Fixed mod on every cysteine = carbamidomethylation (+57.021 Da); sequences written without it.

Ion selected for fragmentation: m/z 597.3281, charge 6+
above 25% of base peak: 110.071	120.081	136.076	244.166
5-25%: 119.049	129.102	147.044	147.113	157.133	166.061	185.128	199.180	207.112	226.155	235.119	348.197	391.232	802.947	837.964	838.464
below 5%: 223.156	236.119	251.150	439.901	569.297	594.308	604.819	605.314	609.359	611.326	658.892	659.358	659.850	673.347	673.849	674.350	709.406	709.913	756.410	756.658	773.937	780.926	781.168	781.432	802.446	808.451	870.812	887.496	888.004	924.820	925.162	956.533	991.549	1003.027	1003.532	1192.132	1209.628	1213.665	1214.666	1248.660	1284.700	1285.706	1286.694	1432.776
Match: YALLPHLYTLFHQAHVAGETVARPLFLEFPK, very likely, 90%
Matched intensity: 74%; Cleavages seen: 12 of 30; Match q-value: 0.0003; Protein match: Lysosomal alpha-glucosidase (GAA, P10253); Residues: 703-733; Protein's organism: Homo sapiens; Neutral mass: 3577.925 Da
Peaks accounted for:
  110.07 imm H
  120.08 imm F
  129.10 y1-H2O+
  136.08 imm Y
  147.11 y1+
  157.13 int AL-CO
  185.13 int AL
  207.11 a2+
  223.16 int HL-CO
  226.16 y2-H2O+
  235.12 int PH
  244.17 y2+
  251.15 int HL
  348.20 b3+
  391.23 y3+
  609.36 y10++
  658.89 y11++
  659.36 b17+++
  709.41 y12++
  709.91 y12++ 13C
  773.94 y13++
  802.45 y14++
  837.96 y15++
  838.46 y15++ 13C
  887.50 y16++
  888.00 y16++ 13C
  991.55 y18++
  1286.69 b23-NH3++

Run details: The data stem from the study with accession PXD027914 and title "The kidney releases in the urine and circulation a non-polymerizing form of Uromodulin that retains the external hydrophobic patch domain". The biological material was derived from Homo sapiens. Sample conditions: material: urine; method: Orbitrap Exploris 480, FAIMS 3 compensation voltages, 180 min gradient. The digestion used trypsin. Fragmentation = HCD.